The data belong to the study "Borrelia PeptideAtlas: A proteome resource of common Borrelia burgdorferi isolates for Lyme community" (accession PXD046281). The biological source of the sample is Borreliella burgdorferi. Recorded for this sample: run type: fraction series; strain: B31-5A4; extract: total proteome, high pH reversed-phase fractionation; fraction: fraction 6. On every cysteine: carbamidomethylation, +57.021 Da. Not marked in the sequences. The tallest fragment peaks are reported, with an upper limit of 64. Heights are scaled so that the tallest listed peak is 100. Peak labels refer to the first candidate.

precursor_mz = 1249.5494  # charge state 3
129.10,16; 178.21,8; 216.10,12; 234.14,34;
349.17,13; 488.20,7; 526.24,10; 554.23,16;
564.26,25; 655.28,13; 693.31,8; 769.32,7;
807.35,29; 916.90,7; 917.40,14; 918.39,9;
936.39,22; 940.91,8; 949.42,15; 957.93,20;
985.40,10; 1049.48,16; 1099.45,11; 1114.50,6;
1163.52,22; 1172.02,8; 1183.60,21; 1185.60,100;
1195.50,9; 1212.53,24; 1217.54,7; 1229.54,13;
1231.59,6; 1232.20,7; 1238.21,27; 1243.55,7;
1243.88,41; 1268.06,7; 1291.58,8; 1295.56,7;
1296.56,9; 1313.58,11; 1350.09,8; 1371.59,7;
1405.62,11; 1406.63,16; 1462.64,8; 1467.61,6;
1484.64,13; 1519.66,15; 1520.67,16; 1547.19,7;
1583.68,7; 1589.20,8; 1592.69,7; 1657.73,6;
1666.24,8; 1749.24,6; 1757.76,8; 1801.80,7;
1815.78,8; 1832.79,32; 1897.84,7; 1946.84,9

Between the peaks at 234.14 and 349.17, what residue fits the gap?
It works out to 115.03, which fits asparagine (N) with deamidation (residue mass 115.03).

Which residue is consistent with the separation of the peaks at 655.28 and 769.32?
Between the peaks lies a gap of 114.04, matching asparagine (N), for which the residue mass is 114.04.

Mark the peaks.
ion	m/z
prec-NH3³⁺	1243.88
y2	234.14
y16	1832.79
y7	807.35
y5	564.26
b11	1212.53
y8	936.39
y10	1163.52
b18²⁺	957.93
y9	1049.48
y12 M+1	1406.63
y1-H2O	129.10
y13 M+1	1520.67
b5	554.23
y13	1519.66
b18-NH3²⁺	949.42
y16²⁺ M+1	917.40
y3	349.17
b6	655.28
b14	1484.64
b2	216.10
b10	1099.45
y12	1405.62
b12	1313.58
a5	526.24
b9	985.40
y17	1946.84
b12-H2O M+1	1296.56
y8-H2O	918.39
b11-NH3	1195.50
y16-NH3	1815.78
y11	1291.58
y6	693.31
y32-NH3²⁺	1757.76
b12-H2O	1295.56
prec-H2O³⁺	1243.55
b18-NH3	1897.84
y23²⁺	1268.06
y22²⁺	1217.54
y16²⁺	916.90
b29-NH3²⁺	1583.68
b7	769.32
b14-NH3	1467.61
b21²⁺	1114.50

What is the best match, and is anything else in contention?
NTSNHTNSENLTGNSTKNPSENNQNLENESQN(deam)SK
Chance of being right: 0.98

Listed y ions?
y2, y3, y5, y6, y7, y8, y9, y10, y11, y12, y13, y16, y17, y22 and y23.